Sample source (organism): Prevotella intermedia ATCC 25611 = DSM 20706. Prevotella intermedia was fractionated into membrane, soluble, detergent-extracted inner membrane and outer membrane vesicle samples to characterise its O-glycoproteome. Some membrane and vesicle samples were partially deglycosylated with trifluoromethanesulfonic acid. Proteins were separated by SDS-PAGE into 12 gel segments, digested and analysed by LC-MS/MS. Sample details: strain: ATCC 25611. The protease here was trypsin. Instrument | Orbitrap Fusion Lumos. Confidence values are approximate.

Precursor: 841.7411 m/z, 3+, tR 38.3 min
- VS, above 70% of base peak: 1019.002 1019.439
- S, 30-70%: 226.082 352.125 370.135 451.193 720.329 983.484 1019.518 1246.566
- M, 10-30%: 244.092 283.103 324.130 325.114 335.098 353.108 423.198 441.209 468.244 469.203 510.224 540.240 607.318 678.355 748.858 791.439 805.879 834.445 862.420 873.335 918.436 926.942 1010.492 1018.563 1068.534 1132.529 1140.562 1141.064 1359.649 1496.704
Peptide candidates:
1. ENGSVALELNHINLPSDHDSYAK, 99%
Modifications: none | Elemental formula: C108H167N31O39 | Monoisotopic mass: 2522.2037 Da | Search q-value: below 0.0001 | Order taken from the database: E1-N2, G3-S4, P15-D17, H18-D19, S20-K23
Explained peaks:
468.244	y(4)
720.329	y(6)
1019.439	y(9)
510.224	y(9)²⁺
1132.529	y(10)
1246.566	y(11)
1359.649	y(12)
1496.704	y(13)
748.858	y(13)²⁺
805.879	y(14)²⁺
862.420	y(15)²⁺
926.942	y(16)²⁺
983.484	y(17)²⁺
1019.002	y(18)²⁺
1068.534	y(19)²⁺
1140.562	y(21)²⁺
244.092	b(2)
918.436	y(16)-NH3²⁺
226.082	b(2)-H2O
283.103	b(3)-H2O
370.135	b(4)-H2O
469.203	b(5)-H2O
540.240	b(6)-H2O
1141.064	y(21)²⁺ isotope